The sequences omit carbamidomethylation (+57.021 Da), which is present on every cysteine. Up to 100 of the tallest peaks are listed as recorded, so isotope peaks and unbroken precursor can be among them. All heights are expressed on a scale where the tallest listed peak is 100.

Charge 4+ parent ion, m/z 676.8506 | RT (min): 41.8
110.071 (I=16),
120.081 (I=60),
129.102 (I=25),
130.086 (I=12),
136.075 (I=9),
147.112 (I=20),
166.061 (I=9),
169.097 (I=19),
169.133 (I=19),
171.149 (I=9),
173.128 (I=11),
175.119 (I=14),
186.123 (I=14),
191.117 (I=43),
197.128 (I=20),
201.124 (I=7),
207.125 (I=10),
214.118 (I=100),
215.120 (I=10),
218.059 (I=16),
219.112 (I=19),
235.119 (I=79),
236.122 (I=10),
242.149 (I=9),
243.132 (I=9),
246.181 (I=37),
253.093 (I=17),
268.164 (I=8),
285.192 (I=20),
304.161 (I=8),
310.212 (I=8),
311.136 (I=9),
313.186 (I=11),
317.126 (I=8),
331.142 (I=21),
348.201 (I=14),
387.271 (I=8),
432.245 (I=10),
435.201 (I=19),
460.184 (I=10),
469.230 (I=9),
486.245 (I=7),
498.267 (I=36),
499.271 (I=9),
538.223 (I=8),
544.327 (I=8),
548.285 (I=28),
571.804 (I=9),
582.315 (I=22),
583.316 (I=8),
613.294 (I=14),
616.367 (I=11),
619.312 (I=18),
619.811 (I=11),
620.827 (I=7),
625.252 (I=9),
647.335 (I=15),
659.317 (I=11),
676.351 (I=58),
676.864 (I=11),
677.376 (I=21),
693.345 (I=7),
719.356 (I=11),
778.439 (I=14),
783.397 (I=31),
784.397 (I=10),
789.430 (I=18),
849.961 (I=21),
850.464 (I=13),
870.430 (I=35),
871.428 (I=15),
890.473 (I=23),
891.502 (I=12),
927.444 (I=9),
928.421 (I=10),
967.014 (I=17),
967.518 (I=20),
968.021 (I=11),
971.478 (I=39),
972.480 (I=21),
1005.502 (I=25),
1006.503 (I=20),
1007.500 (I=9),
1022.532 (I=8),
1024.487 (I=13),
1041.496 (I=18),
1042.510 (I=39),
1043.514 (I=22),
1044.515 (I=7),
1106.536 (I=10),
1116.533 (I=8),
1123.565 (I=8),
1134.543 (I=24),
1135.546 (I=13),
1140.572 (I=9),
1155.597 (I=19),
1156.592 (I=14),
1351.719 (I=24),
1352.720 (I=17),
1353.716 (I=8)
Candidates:
* GVVNCLEPHPHLPVLATSGLDHDVK (confidence 0.99)
Modifications: only the fixed ones
Elemental formula: C119H190N34O36S
Precursor error: -2.6 ppm
Explained intensity: 37%
Protein match: DDB1- and CUL4-associated factor 8 (DCAF8, Q5TAQ9)
Location: 479-503
Organism: Homo sapiens
Precursor neutral mass: 2703.373 Da
Stretches of unproven order: G1-E7, P8-H9, P10-L12, P13-V14, G19-L20, H22-D23
Annotated peaks: 110.071 -> immonium H, 129.102 -> a2+, 130.086 -> y1-NH3+, 147.112 -> y1+, 246.181 -> y2+, 310.212 -> int. LPV, 313.186 -> int. VVN, 348.201 -> int. PHL, 469.230 -> int. PHPH, 486.245 -> y9++, 498.267 -> y4+, 499.271 -> y4+ M+1, 544.327 -> int. PHLPV, 582.315 -> int. PHPHL, 583.316 -> int. PHPHL M+1, 613.294 -> y5+, 783.397 -> y7+, 784.397 -> y7+ M+1, 849.961 -> y16++, 850.464 -> y16++ M+1, 870.430 -> y8+, 871.428 -> y8+ M+1, 967.014 -> y18++, 967.518 -> y18++ M+1, 968.021 -> y18++ M+2, 971.478 -> y9+, 972.480 -> y9+ M+1, 1022.532 -> y19-H2O++, 1042.510 -> y10+, 1043.514 -> y10+ M+1, 1044.515 -> y10+ M+2, 1155.597 -> y11+, 1156.592 -> y11+ M+1, 1351.719 -> y13+, 1352.720 -> y13+ M+1, 1353.716 -> y13+ M+2

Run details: This sample is of Homo sapiens origin. Fragmentation mode: HCD.